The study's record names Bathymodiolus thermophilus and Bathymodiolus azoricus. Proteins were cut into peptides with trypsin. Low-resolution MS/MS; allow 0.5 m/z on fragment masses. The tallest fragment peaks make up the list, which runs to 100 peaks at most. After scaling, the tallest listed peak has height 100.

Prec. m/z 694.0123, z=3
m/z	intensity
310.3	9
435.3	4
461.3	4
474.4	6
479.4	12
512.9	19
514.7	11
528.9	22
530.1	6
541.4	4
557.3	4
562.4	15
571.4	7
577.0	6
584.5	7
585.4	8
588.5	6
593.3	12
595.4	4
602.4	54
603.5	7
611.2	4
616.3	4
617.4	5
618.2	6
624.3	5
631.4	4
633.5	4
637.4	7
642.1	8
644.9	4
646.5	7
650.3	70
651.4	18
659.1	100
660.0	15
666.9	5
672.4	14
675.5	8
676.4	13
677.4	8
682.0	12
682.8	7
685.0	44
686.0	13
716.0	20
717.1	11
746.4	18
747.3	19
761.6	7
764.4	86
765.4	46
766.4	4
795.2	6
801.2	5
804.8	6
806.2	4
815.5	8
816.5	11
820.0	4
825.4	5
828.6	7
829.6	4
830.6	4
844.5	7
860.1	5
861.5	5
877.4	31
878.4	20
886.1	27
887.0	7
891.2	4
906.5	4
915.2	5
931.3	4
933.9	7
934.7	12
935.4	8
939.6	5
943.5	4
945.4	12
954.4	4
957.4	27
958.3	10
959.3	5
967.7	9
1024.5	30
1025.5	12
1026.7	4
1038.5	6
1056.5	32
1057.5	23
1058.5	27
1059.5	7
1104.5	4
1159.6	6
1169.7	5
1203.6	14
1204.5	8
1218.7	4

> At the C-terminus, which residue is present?
Lysine (K).

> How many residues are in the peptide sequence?
Residue count: 18.

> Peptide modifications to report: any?
No, there is none to report.

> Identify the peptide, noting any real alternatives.
VIAKDEDGEVFLNPNEYK
Estimated probability: 99%

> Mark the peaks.
310.3 y2 | 479.4 b9^2+ | 512.9 y8^2+ | 528.9 b10^2+ | 562.4 y9^2+ | 593.3 b11-H2O^2+ | 602.4 b11^2+ | 650.3 y5 | 651.4 y5 13C | 659.1 b12^2+ | 716.0 b13^2+ | 746.4 y6-H2O | 747.3 y6-NH3 | 764.4 y6 | 765.4 y6 13C | 877.4 y7 | 878.4 y7 13C | 886.1 b16^2+ | 934.7 y16^2+ | 957.4 b9 | 958.3 b9 13C | 967.7 b17^2+ | 1024.5 y8 | 1025.5 y8 13C | 1038.5 b10-H2O | 1056.5 b10 | 1057.5 b10 13C | 1203.6 b11 | 1204.5 b11 13C

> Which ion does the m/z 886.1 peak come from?
m/z 886.1 is b16^2+: the first 16 residues (VIAKDEDGEVFLNPNE), charge 2+.

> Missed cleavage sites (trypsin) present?
The enzyme failed to cut after K4, giving a count of 1.

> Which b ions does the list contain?
b9, b10, b11, b12, b13, b16 and b17.

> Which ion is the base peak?
mz=659.1; ion=b12^2+; description=the first 12 residues (VIAKDEDGEVFL), charge 2+